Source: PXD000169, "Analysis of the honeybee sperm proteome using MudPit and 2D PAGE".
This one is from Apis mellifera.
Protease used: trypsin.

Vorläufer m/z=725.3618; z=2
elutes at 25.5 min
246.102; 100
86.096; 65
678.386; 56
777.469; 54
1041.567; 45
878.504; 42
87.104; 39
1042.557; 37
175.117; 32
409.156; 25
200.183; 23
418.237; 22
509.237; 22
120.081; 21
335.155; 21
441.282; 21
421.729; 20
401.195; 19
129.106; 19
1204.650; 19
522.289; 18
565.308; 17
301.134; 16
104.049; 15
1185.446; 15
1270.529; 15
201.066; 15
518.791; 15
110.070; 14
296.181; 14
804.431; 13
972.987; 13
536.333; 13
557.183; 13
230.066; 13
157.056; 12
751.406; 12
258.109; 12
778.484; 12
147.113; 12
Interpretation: MNYYTVLFGVSR
Estimated probability: 99%
Elemental formula: C67H100N16O18S | Theoretical neutral mass: 1448.7122 Da | Mass error: -2.2 ppm | Share of listed intensity explained: 47% | Backbone bonds with an ion: 8 of 11 | Taxon: Apis mellifera | Neutral mass: 1448.709 Da | Peptide ends: one end was not made by the enzyme | Order not shown by the fragments: M1-N2, G9-S11
Matched peaks:
86.096	imm. L/I
104.049	a1
120.081	imm. F
175.117	y1
409.156	b3
418.237	y4
565.308	y5
678.386	y6
777.469	y7
778.484	y7 M+1
878.504	y8
1041.567	y9
1042.557	y9 M+1
1204.650	y10